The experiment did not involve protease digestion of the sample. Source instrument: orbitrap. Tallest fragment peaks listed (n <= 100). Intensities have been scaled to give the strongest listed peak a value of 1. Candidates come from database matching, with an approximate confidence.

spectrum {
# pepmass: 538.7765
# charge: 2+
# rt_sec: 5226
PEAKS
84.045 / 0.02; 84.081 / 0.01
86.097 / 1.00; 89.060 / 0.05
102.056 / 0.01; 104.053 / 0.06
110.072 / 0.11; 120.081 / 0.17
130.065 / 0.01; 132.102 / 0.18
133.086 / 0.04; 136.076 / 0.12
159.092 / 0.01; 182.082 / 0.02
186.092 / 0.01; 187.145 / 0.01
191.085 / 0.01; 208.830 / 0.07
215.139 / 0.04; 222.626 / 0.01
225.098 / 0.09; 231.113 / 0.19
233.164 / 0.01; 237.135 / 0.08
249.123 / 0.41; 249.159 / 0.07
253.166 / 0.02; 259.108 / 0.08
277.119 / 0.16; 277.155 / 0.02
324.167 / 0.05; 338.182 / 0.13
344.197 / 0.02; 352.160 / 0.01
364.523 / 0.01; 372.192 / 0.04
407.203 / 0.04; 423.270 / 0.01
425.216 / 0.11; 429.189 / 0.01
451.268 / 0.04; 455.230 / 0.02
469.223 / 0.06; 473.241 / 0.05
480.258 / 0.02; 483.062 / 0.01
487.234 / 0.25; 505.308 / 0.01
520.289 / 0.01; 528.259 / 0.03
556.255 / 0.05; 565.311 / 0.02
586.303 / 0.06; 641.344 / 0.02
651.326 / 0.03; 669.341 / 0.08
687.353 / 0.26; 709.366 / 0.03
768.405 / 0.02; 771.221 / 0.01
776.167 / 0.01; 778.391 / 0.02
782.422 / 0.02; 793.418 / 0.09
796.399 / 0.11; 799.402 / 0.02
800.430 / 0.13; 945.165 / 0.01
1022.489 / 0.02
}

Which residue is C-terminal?
L/I (leucine or isoleucine).

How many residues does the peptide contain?
It contains 9 residues.

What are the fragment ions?
132.102 = y1 +L, 487.234 = y4 +HSM, 586.303 = y5 +V, 687.353 = y6 +T, 800.430 = y7 +I, 277.119 = b2 +EF, 469.223 = y4-18, 669.341 = y6-18, 782.422 = y7-18, 259.108 = b2-18, 372.192 = b3-18, 473.241 = b4-18, 709.366 = b6-18, 796.399 = b7-18, 102.056 = a1, 249.123 = a2, 187.145 = int(IT-28), 215.139 = int(IT), 225.098 = int(HS), 237.135 = int(VH), 324.167 = int(VHS), 338.182 = int(TVH), 425.216 = int(TVHS), 451.268 = int(ITVH), 84.045 = immonium E-18, 86.097 = immonium L/I, 104.053 = immonium M, 110.072 = immonium H, 120.081 = immonium F

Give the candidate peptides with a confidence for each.
EFITVHSML - very strong

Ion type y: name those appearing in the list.
y1, y4, y5, y6 and y7.